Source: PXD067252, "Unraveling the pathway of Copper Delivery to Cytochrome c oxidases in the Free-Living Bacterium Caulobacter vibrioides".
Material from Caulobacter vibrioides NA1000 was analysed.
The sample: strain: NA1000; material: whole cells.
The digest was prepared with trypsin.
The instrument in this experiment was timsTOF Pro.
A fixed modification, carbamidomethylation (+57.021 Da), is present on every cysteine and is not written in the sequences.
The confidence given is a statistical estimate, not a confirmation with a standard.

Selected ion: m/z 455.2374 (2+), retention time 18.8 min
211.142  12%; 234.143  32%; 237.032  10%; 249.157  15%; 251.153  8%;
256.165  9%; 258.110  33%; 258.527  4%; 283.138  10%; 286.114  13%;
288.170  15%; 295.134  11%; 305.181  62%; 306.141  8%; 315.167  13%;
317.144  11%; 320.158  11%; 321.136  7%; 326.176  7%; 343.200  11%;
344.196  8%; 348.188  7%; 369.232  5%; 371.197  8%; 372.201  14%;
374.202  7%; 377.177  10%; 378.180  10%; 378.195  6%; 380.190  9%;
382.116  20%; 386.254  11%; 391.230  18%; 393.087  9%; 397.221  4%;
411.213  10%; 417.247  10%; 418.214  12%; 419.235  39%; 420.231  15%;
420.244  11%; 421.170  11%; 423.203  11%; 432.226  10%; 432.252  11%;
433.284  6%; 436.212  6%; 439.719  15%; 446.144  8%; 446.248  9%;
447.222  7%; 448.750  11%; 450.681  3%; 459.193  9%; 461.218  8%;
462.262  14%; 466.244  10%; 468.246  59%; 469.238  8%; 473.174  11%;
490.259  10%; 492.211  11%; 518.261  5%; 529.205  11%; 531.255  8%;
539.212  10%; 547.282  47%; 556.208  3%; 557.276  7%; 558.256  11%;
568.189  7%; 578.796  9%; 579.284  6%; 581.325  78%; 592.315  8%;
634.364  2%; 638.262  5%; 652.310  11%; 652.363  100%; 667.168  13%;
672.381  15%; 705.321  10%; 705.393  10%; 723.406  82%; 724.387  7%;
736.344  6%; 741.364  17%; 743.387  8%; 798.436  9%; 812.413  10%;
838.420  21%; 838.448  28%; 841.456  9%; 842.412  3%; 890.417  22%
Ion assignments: y2 = 234.143, y3 = 305.181, y4 = 468.246, y5 = 581.325, y6 = 652.363, y7 = 723.406, y8 = 838.420, b3 = 258.110, y6-H2O = 634.364, y7-H2O = 705.393, y8-NH3^2 = 411.213, AAL internal = 256.165, ALY internal = 348.188
Top hit: ADAALYASK
Posterior probability: 0.99
Mods: none; Calculated monoisotopic mass: 908.4603 Da; Mass error: -0.1 ppm; Protein: diguanylate cyclase (dgcB, A0A0H3CAN8); Location: 325-333